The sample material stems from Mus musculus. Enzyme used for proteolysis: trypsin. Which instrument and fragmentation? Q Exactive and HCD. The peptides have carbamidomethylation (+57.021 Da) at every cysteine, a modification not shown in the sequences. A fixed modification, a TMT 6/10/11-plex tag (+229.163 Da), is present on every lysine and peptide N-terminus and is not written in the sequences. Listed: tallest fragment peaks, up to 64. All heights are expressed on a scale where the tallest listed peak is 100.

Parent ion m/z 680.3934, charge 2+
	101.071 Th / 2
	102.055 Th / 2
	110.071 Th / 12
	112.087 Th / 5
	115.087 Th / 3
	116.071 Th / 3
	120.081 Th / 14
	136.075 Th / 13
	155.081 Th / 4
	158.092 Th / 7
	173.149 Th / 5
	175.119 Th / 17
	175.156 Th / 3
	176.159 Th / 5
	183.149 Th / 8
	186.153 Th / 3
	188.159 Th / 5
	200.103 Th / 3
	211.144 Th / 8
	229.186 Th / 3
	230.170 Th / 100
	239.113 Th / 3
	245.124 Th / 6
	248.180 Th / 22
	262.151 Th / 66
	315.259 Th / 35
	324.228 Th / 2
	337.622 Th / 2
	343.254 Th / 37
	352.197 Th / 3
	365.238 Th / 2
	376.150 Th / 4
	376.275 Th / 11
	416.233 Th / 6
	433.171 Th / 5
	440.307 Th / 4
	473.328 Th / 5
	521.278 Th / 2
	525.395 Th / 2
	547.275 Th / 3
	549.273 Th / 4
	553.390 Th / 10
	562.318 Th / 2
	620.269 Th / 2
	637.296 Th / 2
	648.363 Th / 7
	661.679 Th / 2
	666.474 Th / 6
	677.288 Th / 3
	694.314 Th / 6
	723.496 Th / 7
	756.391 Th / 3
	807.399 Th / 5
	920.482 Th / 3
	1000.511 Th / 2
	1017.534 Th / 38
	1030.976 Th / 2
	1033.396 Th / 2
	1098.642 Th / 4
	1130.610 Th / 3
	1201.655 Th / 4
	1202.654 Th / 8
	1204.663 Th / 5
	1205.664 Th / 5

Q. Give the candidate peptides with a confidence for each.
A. LPLLGPYDSR
Est. probability: 0.99

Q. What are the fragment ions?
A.
- immonium R-NH3, 112.087
- immonium Y, 136.075
- int GP, 155.081
- y1-NH3, 158.092
- y1, 175.119
- int PL-CO, 183.149
- int PL, 211.144
- tag ion, 230.170
- y2-NH3, 245.124
- y2, 262.151
- a1, 315.259
- int PLL, 324.228
- b1, 343.254
- int PYD, 376.150
- int GPYD, 433.171
- b2, 440.307
- a3, 525.395
- b3, 553.390
- y5-NH3, 620.269
- y5, 637.296
- b4, 666.474
- y6-NH3, 677.288
- y6, 694.314
- b5, 723.496
- y7, 807.399
- y8, 920.482
- y9-NH3, 1000.511
- y9, 1017.534
- b8, 1098.642